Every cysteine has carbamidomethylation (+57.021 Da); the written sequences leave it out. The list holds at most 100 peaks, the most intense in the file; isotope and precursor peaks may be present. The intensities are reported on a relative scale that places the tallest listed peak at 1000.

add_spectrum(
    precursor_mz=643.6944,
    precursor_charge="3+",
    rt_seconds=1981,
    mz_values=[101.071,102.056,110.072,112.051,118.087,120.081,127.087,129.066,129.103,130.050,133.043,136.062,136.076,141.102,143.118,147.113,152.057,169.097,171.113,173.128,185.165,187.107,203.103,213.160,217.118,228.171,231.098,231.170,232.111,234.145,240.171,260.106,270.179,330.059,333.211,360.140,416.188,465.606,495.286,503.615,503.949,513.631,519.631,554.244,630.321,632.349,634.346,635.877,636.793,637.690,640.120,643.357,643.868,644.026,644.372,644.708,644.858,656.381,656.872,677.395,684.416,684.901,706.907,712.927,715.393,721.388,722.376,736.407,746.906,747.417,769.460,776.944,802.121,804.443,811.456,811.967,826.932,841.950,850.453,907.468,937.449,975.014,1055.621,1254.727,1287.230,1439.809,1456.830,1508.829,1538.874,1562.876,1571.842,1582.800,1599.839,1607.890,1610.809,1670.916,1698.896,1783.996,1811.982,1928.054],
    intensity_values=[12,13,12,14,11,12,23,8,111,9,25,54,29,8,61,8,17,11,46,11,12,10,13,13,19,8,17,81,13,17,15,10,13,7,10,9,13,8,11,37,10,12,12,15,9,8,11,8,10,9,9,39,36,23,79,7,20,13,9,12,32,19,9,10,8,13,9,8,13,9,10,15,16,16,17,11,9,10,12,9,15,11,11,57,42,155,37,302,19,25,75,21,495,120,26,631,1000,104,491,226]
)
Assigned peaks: 118.087: y1, 231.170: y2, 1254.727: b11, 656.381: b12++, 684.901: b13++, 1439.809: b14, 1599.839: b15, 1698.896: b16, 1811.982: b17, 213.160: y2-H2O, 656.872: y13-NH3++, 721.388: y14-NH3++, 1582.800: b15-NH3, 1571.842: a15, 1670.916: a16, 1783.996: a17, 637.690: prec-H2O+++, 101.071: int. GA-CO, 129.066: int. GA, 232.111: int. CV-CO, 260.106: int. CV, 102.056: immonium E, 133.043: immonium C(cam)
Plausible peptides:
  SRRAEEKIKGVGGACVLV [90%]
Mods: only the fixed ones
Formula: C81H145N27O25S
Calculated monoisotopic mass: 1928.0626 Da
Matched intensity: 62%
Protein match: Large ribosomal subunit protein uL15 (Rpl27a, P14115)
Species: Mus musculus
Precursor neutral mass: 1928.061 Da
Order not fixed by the main ion series: S1-V11

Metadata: The origin of the sample is Mus musculus. The sample: extract: 80% acetonitrile supernatant, HLB solid phase extraction, reduced and alkylated peptides. The samples were not digested with a protease. MS/MS acquired on Q Exactive.